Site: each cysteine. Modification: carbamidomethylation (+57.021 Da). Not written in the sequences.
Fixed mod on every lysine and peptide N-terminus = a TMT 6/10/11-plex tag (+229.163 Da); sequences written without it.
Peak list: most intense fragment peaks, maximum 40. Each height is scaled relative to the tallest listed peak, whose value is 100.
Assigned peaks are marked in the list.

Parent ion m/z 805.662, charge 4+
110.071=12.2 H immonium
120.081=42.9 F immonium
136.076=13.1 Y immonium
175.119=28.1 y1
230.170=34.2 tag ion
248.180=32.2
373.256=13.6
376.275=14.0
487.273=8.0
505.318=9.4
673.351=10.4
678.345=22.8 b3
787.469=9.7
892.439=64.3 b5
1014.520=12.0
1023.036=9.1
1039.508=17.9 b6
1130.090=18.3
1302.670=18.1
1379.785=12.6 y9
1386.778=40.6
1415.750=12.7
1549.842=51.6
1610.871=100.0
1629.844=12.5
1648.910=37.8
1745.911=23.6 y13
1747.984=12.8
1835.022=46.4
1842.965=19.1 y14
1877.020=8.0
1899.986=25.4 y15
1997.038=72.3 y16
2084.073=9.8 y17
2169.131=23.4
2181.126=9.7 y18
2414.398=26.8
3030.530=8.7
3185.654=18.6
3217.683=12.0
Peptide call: WFDVDFPSPGPHGGDKETYNNIIR [90%]
Measured neutral mass: 3218.619 Da

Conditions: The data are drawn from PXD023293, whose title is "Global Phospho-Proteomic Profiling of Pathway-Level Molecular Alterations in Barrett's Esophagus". Species of origin: Homo sapiens. Experimental condition: material: esophageal biopsy; multiplexed: Barrett's esophagus, paired adjacent normal and non-Barrett's control biopsies. For digestion, trypsin was used. Acquired on Q Exactive HF-X. Peaks come from MaxQuant's processed lists, in which most multiply charged fragments are given as 1+.